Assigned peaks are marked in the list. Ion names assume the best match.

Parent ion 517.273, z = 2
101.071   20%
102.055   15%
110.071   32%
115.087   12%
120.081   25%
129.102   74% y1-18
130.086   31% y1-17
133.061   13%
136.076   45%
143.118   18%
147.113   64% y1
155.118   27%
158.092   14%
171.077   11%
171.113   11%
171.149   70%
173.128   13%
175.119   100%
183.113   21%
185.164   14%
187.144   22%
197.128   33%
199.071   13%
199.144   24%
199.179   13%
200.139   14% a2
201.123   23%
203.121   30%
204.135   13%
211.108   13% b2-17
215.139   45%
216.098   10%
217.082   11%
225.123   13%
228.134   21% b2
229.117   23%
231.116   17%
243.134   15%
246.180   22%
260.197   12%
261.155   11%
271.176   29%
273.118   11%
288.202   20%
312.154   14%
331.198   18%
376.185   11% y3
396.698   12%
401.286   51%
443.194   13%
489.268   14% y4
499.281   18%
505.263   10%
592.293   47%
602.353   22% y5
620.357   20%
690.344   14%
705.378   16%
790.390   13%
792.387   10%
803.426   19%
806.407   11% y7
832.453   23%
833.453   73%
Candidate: LNGM[Oxidation]LLNDK (high, 90%)
Chemical formula: C43H76N12O15S; Theoretical neutral mass: 1032.5274 Da; Share of listed intensity explained: 18%; Bond coverage: 5 of 8; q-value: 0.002

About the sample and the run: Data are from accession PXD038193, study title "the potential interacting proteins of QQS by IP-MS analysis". The sample under study is from Arabidopsis thaliana. Recorded for this sample: material: anthers; time: flower stage 12-15; genotype: QQS overexpression (35S:QQS-GFP); extract: anti-GFP immunoprecipitation. Proteolysis was carried out with trypsin. Recorded with HCD fragmentation (instrument: LTQ).